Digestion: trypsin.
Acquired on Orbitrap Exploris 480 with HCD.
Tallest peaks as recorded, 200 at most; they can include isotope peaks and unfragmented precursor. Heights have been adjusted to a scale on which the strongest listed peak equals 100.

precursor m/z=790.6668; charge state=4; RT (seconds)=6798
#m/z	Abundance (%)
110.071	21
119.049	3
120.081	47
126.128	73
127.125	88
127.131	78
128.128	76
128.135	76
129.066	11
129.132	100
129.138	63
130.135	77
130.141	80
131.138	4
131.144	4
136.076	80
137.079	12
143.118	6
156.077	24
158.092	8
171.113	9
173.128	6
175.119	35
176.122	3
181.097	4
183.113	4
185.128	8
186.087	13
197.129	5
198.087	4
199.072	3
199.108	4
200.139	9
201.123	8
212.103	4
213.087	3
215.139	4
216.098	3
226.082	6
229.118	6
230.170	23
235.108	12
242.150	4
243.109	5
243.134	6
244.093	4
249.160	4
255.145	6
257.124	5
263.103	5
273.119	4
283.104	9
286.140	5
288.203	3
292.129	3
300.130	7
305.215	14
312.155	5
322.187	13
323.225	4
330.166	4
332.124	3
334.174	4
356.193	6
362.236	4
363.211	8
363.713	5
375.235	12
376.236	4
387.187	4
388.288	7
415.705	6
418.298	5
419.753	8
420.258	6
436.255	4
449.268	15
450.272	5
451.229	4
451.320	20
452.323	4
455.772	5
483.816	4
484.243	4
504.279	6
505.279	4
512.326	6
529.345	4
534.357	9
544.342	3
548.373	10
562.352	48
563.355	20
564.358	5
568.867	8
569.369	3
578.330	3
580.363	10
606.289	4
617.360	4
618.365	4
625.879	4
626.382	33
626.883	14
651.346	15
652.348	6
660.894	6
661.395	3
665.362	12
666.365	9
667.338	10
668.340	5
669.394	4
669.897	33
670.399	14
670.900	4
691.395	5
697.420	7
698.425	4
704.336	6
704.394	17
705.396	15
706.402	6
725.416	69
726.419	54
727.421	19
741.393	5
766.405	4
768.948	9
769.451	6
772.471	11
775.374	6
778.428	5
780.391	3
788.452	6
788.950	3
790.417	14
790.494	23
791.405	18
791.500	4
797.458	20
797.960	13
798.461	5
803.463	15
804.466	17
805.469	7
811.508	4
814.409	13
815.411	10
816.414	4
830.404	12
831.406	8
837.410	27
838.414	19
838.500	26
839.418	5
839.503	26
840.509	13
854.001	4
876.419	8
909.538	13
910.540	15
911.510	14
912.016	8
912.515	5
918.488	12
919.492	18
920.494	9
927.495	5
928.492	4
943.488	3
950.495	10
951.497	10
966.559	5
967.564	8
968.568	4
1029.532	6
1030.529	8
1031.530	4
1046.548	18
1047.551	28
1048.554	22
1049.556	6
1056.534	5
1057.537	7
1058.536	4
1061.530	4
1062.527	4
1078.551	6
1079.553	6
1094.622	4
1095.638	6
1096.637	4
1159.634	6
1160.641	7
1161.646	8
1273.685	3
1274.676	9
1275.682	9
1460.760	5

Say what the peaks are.
110.071 = H immonium, 120.081 = F immonium, 126.128 = reporter ion, 127.125 = reporter ion, 127.131 = reporter ion, 128.128 = reporter ion, 128.135 = reporter ion, 129.132 = reporter ion, 129.138 = reporter ion, 130.135 = reporter ion, 130.141 = reporter ion, 131.138 = reporter ion, 131.144 = reporter ion, 156.077 = y1, 255.145 = y2, 273.119 = int(ANS), 286.140 = int(GLD), 305.215 = cleaved tag, 312.155 = int(DIT-H2O), 330.166 = int(DIT), 356.193 = y3, 387.187 = int(TGLD), 483.816 = b3++, 484.243 = int(PTGID), 512.326 = b4++, 568.867 = b5++, 569.369 = b5++ iso1, 626.382 = b6++, 626.883 = b6++ iso1, 660.894 = b7-H2O++, 661.395 = b7-H2O++ iso1, 669.897 = b7++, 670.399 = b7++ iso1, 670.900 = b7++ iso2, 704.336 = y6, 768.948 = b9++, 769.451 = b9++ iso1, 775.374 = y7, 788.452 = b10-H2O++, 788.950 = b10-H2O++ iso1, 797.458 = b10++, 797.960 = b10++ iso1, 798.461 = b10++ iso2, 854.001 = b11++, 876.419 = y8, 911.510 = b12++, 912.016 = b12++ iso1, 912.515 = b12++ iso2

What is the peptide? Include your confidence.
[+304.2071]-QK[+304.2071]TGLDSPTGIDFSDITANSFTVH
Assignment confidence: confident

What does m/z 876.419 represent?
The m/z 876.419 peak is y8, meaning the last 8 residues (TANSFTVH), charge 1+.

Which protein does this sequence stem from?
Fibronectin (FN1, P02751), residues 1445 to 1468.